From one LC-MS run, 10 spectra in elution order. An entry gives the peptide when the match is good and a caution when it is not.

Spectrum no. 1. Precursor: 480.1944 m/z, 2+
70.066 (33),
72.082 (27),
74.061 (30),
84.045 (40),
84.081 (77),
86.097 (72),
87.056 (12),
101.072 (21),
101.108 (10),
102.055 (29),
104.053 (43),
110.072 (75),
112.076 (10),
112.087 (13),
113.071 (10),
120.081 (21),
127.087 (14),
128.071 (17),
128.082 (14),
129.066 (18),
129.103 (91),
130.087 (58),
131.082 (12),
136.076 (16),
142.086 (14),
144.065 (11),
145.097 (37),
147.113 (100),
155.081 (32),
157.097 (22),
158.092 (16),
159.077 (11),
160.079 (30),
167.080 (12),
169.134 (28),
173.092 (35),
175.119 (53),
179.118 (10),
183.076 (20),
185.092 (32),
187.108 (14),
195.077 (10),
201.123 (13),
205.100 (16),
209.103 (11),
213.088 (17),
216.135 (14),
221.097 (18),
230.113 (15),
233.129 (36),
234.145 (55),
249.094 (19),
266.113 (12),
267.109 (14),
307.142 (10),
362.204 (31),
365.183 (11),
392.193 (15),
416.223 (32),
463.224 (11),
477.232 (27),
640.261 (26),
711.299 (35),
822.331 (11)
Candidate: M[+15.9949]TAM[+31.9898]DGASK (confidence 0.90)
PTMs: oxidation on M1 and dioxidation on M4
Precursor error: +0.7 ppm
Protein match: F-ATPase gamma subunit (CELE_Y69A2AR.18, Q95XJ0)
Fragment matches: immonium T at 74.061, immonium K-NH3 at 84.081, immonium K at 101.108, immonium M at 104.053, y1-H2O at 129.103, y1-NH3 at 130.087, y1 at 147.113, y4-NH3(2+) at 173.092, b2-CH4SO at 185.092, y2-H2O at 216.135, a2 at 221.097, y5-H2O(2+) at 230.113, y2 at 234.145, y4 at 362.204, y5 at 477.232, y6 at 640.261, y7 at 711.299

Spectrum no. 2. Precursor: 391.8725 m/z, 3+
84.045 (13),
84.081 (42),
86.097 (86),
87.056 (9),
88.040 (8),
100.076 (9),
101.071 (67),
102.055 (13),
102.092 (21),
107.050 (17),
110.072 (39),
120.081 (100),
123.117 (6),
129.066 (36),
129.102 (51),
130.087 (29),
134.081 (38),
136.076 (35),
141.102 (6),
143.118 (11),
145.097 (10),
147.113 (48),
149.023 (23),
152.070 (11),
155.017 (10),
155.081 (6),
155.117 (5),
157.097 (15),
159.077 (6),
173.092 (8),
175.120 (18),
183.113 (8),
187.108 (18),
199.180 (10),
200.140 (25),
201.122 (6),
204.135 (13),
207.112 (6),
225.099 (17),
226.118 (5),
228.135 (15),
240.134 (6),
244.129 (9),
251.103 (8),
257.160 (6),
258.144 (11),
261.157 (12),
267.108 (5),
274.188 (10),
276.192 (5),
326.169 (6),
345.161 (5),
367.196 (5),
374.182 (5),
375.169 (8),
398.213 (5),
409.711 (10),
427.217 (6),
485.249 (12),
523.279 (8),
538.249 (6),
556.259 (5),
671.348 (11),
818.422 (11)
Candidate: GAGGIFK[+58.0055]SHNK (confidence 0.75)
Fragment matches: immonium K-NH3 at 84.081, immonium L/I at 86.097, immonium N at 87.056, a2 at 101.071, immonium H at 110.072, immonium F at 120.081, b2 at 129.066, y1-H2O at 129.102, y1-NH3 at 130.087, y1 at 147.113, b4-H2O at 225.099, GGI internal at 228.135, y2-NH3 at 244.129, y2 at 261.157, y3 at 398.213, y6(2+) at 409.711, y4 at 485.249, y9(2+) at 523.279, y5 at 671.348, y6 at 818.422

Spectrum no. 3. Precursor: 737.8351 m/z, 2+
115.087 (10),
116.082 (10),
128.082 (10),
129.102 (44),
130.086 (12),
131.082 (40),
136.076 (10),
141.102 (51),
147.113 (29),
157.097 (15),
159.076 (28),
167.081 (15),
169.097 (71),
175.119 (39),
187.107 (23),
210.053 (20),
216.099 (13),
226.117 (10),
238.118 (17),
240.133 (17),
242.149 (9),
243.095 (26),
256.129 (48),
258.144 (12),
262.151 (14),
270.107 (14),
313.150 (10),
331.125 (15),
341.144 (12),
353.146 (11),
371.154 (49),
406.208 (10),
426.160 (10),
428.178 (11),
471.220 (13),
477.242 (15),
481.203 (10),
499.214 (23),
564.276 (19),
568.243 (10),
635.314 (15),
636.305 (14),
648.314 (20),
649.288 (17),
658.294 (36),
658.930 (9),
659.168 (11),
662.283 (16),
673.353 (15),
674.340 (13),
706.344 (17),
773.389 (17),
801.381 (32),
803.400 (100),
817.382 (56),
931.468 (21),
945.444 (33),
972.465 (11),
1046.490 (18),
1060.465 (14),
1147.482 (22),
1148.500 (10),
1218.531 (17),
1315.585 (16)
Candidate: SAPAAGATAGGDDAADR selected as M+1 (confidence 0.30)
Fragment matches: a2 at 131.082, b2 at 159.076, y1 at 175.119, b3-H2O at 238.118, APA internal at 240.133, b3 at 256.129, y15-H2O(2+) at 649.288, y15(2+) at 658.294, y6 at 662.283, y13 at 1147.482, y14 at 1218.531, y15 at 1315.585

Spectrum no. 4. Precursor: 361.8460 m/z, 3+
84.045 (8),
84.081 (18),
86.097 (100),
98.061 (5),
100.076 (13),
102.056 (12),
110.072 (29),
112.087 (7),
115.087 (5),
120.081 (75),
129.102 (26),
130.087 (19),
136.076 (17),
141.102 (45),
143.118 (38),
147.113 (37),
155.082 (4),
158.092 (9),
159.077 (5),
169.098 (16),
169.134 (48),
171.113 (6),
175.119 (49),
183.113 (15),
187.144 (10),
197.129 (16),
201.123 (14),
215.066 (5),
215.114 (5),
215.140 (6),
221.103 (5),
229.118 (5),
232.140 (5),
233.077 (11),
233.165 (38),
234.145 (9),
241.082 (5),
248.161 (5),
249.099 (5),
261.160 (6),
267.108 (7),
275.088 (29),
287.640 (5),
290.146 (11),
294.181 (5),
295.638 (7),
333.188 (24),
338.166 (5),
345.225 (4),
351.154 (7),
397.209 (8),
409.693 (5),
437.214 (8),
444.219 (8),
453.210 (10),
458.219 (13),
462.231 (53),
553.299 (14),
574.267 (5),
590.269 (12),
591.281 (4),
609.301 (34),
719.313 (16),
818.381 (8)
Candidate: APPVEH[+15.9949]FDR (confidence 0.75)
Fragment matches: immonium E-H2O at 84.045, immonium E at 102.056, immonium H at 110.072, immonium R-NH3 at 112.087, immonium F at 120.081, a2 at 141.102, y1-NH3 at 158.092, b2 at 169.098, y1 at 175.119, y2 at 290.146, PPV internal at 294.181, y4(2+) at 295.638, y8(3+) at 338.166, y5-H2O(2+) at 351.154, y6(2+) at 409.693, y3 at 437.214, y7(2+) at 458.219, y4 at 590.269, y5 at 719.313, y6 at 818.381

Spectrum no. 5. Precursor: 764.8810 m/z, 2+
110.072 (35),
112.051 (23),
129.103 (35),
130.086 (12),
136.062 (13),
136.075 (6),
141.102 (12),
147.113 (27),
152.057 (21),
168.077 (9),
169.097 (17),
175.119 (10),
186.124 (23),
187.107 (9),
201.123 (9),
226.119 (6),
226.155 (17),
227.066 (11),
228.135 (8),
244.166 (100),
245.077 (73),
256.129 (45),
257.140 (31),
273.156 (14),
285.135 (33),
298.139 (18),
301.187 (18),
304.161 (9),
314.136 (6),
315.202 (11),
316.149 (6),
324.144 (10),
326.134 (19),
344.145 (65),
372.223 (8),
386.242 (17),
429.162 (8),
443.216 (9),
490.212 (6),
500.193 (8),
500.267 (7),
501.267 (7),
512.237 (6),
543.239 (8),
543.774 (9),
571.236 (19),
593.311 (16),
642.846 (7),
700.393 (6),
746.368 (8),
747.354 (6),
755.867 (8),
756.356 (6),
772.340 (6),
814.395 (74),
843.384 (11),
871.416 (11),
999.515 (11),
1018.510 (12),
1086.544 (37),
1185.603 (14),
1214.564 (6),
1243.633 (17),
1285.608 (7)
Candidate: EDVVSK[+57.0215]PTDDAAPK (confidence 0.75)
Fragment matches: y1-H2O at 129.103, y1-NH3 at 130.086, AP-CO internal at 141.102, y1 at 147.113, AP internal at 169.097, VS internal at 187.107, y2-H2O at 226.155, b2-H2O at 227.066, y2 at 244.166, b2 at 245.077, SK[+57.0215] internal at 273.156, PTD internal at 314.136, y3 at 315.202, a3 at 316.149, b3-H2O at 326.134, b3 at 344.145, VSK[+57.0215] internal at 372.223, y4 at 386.242, PTDD internal at 429.162, b4 at 443.216, y9(2+) at 500.267, y5 at 501.267, b5-H2O at 512.237, y10(2+) at 543.774, PTDDAA internal at 571.236, y11(2+) at 593.311, y12(2+) at 642.846, precursor-H2O(2+) at 755.867, precursor-NH3(2+) at 756.356, y8 at 814.395, y9 at 999.515, y10 at 1086.544, y11 at 1185.603, b11 at 1214.564, b12 at 1285.608

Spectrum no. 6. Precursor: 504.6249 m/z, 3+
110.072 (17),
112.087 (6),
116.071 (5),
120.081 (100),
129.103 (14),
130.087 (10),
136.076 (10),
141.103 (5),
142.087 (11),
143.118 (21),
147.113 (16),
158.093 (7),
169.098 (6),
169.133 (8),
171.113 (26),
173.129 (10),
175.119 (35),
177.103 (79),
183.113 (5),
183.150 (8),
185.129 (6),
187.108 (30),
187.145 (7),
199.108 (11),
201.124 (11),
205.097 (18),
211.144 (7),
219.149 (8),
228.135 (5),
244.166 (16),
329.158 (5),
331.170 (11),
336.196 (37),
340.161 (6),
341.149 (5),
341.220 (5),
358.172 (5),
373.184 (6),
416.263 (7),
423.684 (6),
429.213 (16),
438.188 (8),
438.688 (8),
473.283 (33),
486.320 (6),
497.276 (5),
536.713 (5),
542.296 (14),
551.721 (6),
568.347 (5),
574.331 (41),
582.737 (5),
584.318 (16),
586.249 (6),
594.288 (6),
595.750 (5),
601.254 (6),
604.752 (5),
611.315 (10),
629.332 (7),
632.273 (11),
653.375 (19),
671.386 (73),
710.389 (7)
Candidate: GNK[+58.0055]ALVSLPTGAGIR (confidence 0.70)
Fragment matches: immonium R-NH3 at 112.087, y1-NH3 at 158.093, y1 at 175.119, y7(2+) at 336.196, b3-H2O at 340.161, b3-NH3 at 341.149, b3 at 358.172, y4 at 416.263, b4 at 429.213, y5 at 473.283, PTGAGI internal at 497.276, b5 at 542.296, y6 at 574.331, b12(2+) at 584.318, y7-H2O at 653.375, y7 at 671.386, b7-H2O at 710.389

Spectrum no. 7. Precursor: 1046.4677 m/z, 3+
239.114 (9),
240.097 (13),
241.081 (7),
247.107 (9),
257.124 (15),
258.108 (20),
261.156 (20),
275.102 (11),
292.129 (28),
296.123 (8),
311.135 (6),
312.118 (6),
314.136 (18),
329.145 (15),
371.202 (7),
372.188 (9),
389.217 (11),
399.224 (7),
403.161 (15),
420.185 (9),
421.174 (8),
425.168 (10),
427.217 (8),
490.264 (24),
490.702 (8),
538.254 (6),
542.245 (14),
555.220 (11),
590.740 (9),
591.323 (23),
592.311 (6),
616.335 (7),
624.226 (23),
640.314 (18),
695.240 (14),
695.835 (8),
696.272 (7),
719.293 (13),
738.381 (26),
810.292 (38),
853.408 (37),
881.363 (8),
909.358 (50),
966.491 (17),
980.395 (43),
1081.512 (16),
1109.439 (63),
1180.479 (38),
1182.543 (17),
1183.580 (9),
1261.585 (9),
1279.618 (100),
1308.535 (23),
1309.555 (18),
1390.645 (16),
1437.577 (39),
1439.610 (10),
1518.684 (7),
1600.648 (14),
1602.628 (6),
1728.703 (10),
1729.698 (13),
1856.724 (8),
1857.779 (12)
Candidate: EETGAHADVAEAQEYQ[+0.9840]QPTDIDFTTQGGK (confidence 0.30) or EETGAHADVAEAQ[+0.9840]EYQQPTDIDFTTQGGK (confidence 0.25) or EETGAHADVAEAQEYQQ[+0.9840]PTDIDFTTQGGK (confidence 0.20) or EETGAHADVAEAQEYQQPTDIDFTTQGGK selected as M+1 (confidence 0.05)
Protein match: Small ribosomal subunit protein uS2 (rps-0, P46769)
Fragment matches, taking the likeliest candidate: b2-H2O at 241.081, y3 at 261.156, PTD-H2O internal at 296.123, EAQ-H2O internal at 311.135, PTD internal at 314.136, EAQ internal at 329.145, y4-H2O at 371.202, y4-NH3 at 372.188, y4 at 389.217, QEY-H2O internal at 403.161, QEY internal at 421.174, PTDI internal at 427.217, y5 at 490.264, PTDID internal at 542.245, y12(2+) at 640.314, y13-NH3(2+) at 695.835, y7 at 738.381, y8 at 853.408, y9 at 966.491, y10 at 1081.512, y12 at 1279.618, b13 at 1309.555, y13-NH3 at 1390.645

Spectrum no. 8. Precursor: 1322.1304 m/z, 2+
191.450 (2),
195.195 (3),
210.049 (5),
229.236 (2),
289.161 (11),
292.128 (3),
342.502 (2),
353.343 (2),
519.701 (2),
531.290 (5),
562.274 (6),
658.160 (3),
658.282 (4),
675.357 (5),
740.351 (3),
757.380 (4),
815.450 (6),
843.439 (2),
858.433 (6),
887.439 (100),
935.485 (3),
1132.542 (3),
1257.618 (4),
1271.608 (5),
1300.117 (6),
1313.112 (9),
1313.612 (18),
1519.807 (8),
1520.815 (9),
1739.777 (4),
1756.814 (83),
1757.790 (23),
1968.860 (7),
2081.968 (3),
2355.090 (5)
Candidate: YQNRIPDPC[+57.0215]N[+0.9840]IGLNETPEIENR (confidence 0.60) or YQNRIPDPC[+57.0215]NIGLN[+0.9840]ETPEIENR (confidence 0.15)
Positional isomers that this scan does not fully resolve.
Fragment matches, taking the likeliest candidate: y2 at 289.161, b2 at 292.128, y4 at 531.290, b4 at 562.274, b5 at 675.357, y6-NH3 at 740.351, y6 at 757.380, y7 at 858.433, b7 at 887.439, y11 at 1271.608, precursor-H2O(2+) at 1313.112, precursor-NH3(2+) at 1313.612, y15-NH3 at 1739.777, y15 at 1756.814, y17 at 1968.860, y18 at 2081.968, b20 at 2355.090

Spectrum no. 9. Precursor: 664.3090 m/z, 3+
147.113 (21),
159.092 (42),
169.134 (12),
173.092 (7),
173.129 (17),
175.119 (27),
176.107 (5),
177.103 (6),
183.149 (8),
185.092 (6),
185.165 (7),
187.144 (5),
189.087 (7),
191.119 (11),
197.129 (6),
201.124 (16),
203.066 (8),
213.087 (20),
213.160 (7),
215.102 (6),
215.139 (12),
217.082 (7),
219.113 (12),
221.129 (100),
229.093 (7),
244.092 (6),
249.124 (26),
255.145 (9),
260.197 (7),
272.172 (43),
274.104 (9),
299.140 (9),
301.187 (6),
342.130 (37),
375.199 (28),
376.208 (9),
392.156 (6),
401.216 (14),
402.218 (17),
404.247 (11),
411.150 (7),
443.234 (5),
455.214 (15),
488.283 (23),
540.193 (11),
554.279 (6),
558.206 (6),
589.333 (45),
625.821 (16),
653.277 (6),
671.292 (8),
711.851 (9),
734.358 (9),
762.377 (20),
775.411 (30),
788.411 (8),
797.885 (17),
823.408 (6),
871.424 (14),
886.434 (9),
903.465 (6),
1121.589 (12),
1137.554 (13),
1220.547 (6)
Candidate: ESPDEIVDSDQWTLAER selected as M+1 (confidence 0.99)
PTMs: none
Protein match: NADH dehydrogenase [ubiquinone] 1 beta subcomplex subunit 9 (C16A3.5, Q18036)
Fragment matches: immonium W at 159.092, y1 at 175.119, a2 at 189.087, b2 at 217.082, PDE internal at 342.130, y3 at 375.199, WTL internal at 401.216, b4-H2O at 411.150, y7-H2O(2+) at 443.234, PDEI internal at 455.214, y4 at 488.283, b5-H2O at 540.193, PDEIV internal at 554.279, b5 at 558.206, y5 at 589.333, b6-H2O at 653.277, b6 at 671.292, y6 at 775.411, y7-NH3 at 886.434, y7 at 903.465, y10 at 1220.547

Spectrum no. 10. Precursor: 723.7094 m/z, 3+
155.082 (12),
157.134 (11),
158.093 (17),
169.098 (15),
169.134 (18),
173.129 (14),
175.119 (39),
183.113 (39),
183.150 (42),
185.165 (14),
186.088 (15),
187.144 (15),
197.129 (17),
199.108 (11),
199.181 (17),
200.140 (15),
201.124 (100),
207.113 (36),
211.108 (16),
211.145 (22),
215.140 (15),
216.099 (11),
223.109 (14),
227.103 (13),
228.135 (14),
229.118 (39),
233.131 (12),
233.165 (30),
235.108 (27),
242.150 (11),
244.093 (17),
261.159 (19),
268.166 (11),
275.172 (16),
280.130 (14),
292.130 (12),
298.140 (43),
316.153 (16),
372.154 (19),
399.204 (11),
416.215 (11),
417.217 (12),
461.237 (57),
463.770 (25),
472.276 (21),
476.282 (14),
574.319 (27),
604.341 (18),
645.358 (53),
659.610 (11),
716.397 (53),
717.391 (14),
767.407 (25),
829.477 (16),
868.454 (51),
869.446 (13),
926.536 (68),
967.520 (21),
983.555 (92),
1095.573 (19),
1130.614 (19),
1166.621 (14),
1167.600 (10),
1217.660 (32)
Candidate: IFEAGNEQLAQVTYQSLTR selected as M+1 (confidence 0.98)
PTMs: none
Protein match: Ribosomal RNA-processing protein 12-like conserved domain-containing protein (CELE_Y46E12BL.2, Q965N8)
Fragment matches: y1-NH3 at 158.093, y1 at 175.119, a2 at 233.165, b2 at 261.159, NEQ internal at 372.154, b4 at 461.237, y4 at 476.282, y5 at 604.341, y6 at 767.407, y7 at 868.454, y8 at 967.520, y9 at 1095.573, y10 at 1166.621

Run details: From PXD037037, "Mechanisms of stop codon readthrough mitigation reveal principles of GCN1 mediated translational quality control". Species in the dataset: Caenorhabditis elegans and Homo sapiens. Digestion was done with trypsin. Mass spectrometer: Q Exactive HF. Fragmentation method: HCD.